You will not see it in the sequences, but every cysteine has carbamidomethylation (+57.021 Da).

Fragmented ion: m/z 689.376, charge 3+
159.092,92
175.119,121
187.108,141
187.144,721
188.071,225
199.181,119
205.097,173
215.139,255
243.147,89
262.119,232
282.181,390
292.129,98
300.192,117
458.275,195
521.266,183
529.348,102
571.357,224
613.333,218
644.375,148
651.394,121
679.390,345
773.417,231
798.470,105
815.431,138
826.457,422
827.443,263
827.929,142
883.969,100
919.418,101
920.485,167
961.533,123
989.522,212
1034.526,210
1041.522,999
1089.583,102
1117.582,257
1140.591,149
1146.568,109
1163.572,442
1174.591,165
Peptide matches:
#1 VSLIGDVNKVPEEDLPSVR | 90%
Modified residues: none | Elemental formula: C90H152N24O31 | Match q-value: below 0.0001 | Source protein: Uncharacterized protein (Esi_0039_0042, D7FZW7) | Residues: 140-158 | Order not shown by the fragments: V1-S2, I4-K9, P11-E12, E13-D14, P16-V18
Fragment annotation: y1 = 175.119; y4 = 458.275; y5 = 571.357; y7 = 815.431; y9 = 1041.522; y9(2+) = 521.266; y10 = 1140.591; y16(2+) = 883.969; b2 = 187.108; b3 = 300.192; b3-H2O = 282.181
Probable second peptide in the scan: TIENFEDLQLR (2+, m/z 689.35): b2 = 215.139; y4 = 529.348; y5 = 644.375; y6 = 773.417; y7 = 920.485; y8 = 1034.526; y9 = 1163.572

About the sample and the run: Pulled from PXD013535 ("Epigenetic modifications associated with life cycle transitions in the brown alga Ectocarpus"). Organism: Ectocarpus siliculosus. Protease for the digest: trypsin. Mass spectrometer: Q Exactive HF-X. Fragmentation method: HCD.